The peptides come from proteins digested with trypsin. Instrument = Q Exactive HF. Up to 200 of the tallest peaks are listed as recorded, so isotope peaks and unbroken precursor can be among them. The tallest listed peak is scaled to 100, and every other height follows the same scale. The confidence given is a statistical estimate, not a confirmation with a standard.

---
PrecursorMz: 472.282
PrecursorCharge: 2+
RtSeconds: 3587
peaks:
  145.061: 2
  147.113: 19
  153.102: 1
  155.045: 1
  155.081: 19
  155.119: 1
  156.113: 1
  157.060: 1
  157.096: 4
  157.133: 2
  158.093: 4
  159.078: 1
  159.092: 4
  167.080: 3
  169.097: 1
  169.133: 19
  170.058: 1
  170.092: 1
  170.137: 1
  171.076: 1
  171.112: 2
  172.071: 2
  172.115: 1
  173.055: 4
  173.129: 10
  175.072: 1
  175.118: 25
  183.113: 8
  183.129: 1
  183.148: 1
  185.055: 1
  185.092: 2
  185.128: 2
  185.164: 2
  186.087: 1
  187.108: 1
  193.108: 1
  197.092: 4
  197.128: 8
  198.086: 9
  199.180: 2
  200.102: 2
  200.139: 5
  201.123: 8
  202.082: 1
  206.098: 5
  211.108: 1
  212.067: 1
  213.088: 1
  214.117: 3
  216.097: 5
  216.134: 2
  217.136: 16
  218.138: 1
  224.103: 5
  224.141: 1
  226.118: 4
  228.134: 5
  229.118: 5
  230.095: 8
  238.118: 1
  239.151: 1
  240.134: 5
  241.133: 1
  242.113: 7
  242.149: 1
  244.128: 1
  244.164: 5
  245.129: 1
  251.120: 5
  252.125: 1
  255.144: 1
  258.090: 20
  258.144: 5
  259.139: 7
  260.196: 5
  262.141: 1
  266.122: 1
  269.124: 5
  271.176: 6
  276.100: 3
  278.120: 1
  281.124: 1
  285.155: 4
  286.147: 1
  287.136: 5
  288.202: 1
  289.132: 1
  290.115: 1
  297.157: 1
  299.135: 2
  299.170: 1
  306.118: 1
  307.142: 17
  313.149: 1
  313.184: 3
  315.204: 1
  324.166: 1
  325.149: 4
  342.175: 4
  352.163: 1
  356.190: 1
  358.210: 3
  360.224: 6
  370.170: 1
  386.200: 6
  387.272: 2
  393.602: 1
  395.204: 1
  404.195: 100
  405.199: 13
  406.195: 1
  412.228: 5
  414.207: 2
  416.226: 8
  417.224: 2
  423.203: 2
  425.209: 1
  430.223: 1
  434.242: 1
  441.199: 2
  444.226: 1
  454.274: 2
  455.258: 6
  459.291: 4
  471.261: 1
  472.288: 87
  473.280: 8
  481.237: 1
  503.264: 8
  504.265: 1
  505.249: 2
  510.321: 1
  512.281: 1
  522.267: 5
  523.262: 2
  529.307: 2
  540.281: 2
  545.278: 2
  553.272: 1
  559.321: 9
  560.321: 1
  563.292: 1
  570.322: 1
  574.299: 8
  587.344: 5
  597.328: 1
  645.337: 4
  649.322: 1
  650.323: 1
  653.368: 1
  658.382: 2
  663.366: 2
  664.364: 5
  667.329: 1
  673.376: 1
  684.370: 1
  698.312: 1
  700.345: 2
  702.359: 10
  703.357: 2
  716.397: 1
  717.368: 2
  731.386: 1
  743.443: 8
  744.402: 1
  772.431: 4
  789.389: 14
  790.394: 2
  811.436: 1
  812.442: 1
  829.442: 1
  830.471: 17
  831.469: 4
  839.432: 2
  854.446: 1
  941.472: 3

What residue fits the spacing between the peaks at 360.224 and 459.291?
It works out to 99.067, which fits valine (V) (residue mass 99.068).

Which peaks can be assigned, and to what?
y1 (147.113), y3 (360.224), y4 (459.291), y5 (587.344), y7 (743.443), y8 (830.471), b2 (201.123), b3 (258.144), y5-NH3 (570.322), b2-H2O (183.113), b3-H2O (240.134), a2 (173.129), y8+i (831.469)

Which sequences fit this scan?
  ISGVQVNVK (confidence 0.99)

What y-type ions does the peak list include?
y1, y3, y4, y5, y7 and y8.

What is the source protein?
Chromodomain-helicase-DNA-binding protein 2 (CHD2, O14647), residues 1212 to 1220.

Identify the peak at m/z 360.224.
m/z 360.224 is labelled y3, which refers to the last 3 residues (NVK), charge 1+.